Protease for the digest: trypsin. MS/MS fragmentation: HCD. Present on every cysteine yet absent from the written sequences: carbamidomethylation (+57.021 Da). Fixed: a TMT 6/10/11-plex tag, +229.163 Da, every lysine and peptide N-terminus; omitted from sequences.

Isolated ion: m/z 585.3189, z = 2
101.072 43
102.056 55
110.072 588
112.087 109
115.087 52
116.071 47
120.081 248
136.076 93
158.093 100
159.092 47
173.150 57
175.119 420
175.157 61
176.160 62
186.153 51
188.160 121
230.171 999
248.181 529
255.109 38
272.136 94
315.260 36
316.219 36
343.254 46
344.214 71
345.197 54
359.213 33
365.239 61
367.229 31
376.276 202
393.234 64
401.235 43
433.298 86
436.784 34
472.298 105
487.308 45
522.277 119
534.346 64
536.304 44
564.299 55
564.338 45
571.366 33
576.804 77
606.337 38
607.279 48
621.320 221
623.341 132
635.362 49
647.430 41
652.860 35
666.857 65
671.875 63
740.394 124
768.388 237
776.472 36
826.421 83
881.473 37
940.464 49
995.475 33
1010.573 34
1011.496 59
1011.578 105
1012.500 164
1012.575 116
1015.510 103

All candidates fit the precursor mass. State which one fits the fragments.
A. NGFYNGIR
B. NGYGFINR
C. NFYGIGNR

B, that is, NGYGFINR. Per candidate, the matched b and y ions number 4 for A, 9 for B and 4 for C.

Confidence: high, 99%
Peak identities: {"175.119": "y1 +R", "606.337": "y5", "826.421": "y7 +GY", "344.214": "b1 +N", "401.235": "b2 +G", "564.299": "b3 +Y", "621.320": "b4 +G", "768.388": "b5 +F", "881.473": "b6 +I", "158.093": "y1-NH3", "272.136": "y2-NH3", "316.219": "a1", "536.304": "a3", "740.394": "a5", "576.804": "p-NH3^2", "112.087": "imm. R-NH3", "120.081": "imm. F", "136.076": "imm. Y", "230.171": "tag ion"}